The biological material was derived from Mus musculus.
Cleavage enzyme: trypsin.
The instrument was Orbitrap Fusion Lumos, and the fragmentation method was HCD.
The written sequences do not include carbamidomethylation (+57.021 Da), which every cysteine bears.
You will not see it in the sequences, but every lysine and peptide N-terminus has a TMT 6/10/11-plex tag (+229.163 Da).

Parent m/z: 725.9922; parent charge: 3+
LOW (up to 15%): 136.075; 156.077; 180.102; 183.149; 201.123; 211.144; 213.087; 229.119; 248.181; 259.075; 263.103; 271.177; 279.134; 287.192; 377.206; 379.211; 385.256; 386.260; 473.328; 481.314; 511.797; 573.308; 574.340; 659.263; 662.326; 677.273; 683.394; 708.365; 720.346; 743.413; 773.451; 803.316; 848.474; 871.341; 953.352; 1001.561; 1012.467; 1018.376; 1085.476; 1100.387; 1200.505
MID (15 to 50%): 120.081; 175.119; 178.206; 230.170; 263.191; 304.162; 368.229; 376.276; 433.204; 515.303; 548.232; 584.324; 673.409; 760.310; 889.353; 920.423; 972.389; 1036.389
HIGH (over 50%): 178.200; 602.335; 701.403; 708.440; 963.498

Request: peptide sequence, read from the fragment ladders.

Charge 3+ and m/z 725.9922 put the neutral mass of the precursor at 2174.955 Da.

Reading the y ions from the C-terminus, with water plus a proton (19.018) as the start:
y1 175.119: +156.101 = R
y2 304.162: +129.043 = E
y3 433.204: +129.042 = E
y4 548.232: +115.028 = D
y5 677.273: +129.041 = E
y7 953.352: +276.079 = possibly E + M(+15.99)
y8 1100.387: +147.035 = M(+15.99)
Last y ion to whole peptide (MH+): 1075.58 = residues not identified by this step

From the N-terminus, the b series, with one proton (1.007) as its origin:
b1 287.192: +286.185 = G with the terminal +229.16
b2 386.260: +99.068 = V
b3 515.303: +129.043 = E
b4 602.335: +87.032 = S
b5 701.403: +99.068 = V
b6 848.474: +147.071 = F
b7 963.498: +115.024 = D

Between the cleavages of b 963.498 and y 1100.387, by the precursor mass: 113.08 = L/I

These steps get as far as GVESVFDLM(ox)<gap 276.079>EDEER, leaving the gaps open. L is written for L/I.

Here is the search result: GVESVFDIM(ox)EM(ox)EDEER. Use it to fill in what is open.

Gap 276.079 -> EM(ox) (276.078)
Its calculated mass is 2174.955 Da, and the precursor gives 2174.955.

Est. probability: 0.99
Labelled peaks:
- 120.081: imm(F)
- 175.119: y(1)
- 230.170: tag ion
- 287.192: b(1)
- 304.162: y(2)
- 386.260: b(2)
- 433.204: y(3)
- 515.303: b(3)
- 548.232: y(4)
- 574.340: a(4)
- 584.324: b(4)-H2O
- 602.335: b(4)
- 659.263: y(5)-H2O
- 673.409: a(5)
- 677.273: y(5)
- 683.394: b(5)-H2O
- 701.403: b(5)
- 760.310: y(6)-CH4SO
- 848.474: b(6)
- 889.353: y(7)-CH4SO
- 953.352: y(7)
- 963.498: b(7)
- 1036.389: y(8)-CH4SO
- 1100.387: y(8)